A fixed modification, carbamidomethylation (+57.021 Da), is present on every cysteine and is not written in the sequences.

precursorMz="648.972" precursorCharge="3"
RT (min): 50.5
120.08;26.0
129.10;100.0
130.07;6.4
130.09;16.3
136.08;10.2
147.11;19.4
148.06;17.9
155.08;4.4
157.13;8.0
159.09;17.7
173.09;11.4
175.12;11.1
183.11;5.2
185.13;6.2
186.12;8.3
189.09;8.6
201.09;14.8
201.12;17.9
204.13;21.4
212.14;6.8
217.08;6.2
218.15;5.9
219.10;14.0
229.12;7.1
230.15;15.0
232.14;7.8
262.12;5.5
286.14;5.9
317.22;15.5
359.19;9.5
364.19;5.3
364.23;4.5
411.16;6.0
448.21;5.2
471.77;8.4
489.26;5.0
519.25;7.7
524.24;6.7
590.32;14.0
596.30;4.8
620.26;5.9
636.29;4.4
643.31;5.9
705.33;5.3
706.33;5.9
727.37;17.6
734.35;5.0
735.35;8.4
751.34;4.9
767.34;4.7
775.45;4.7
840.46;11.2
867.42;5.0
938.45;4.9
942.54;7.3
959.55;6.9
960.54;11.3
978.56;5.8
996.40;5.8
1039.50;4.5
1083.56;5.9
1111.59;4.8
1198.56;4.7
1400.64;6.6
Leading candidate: DLGHTSSAHTALMEEFAK, confident, 99%
Molecular formula: C83H129N23O29S
Explained intensity: 37%
Cleavages seen: 10 of 17
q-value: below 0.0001
Protein's organism: Mus musculus
Observed mass: 1943.894 Da
Peaks accounted for: y1-H2O at 129.10 | imm F at 120.08 | y1 at 147.11 | a2 at 201.12 | y1-NH3 at 130.09 | b2 at 229.12 | b5 at 524.24 | b3 at 286.14 | precursor-NH3³⁺ at 643.31 | y2 at 218.15 | y3²⁺ at 183.11 | y7 at 867.42 | b8-H2O at 751.34 | y8 at 938.45 | b12²⁺ at 596.30 | y9 at 1039.50

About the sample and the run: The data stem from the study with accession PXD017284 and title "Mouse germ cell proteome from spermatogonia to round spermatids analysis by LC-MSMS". Sample species: Mus musculus. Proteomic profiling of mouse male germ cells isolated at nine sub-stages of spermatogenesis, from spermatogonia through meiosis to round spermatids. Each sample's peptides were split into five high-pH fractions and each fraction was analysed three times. Sample details: material: male germ cells; time: round spermatids; fraction: fraction 1. The protease here was trypsin. Instrument: Q Exactive HF (fragmentation by HCD).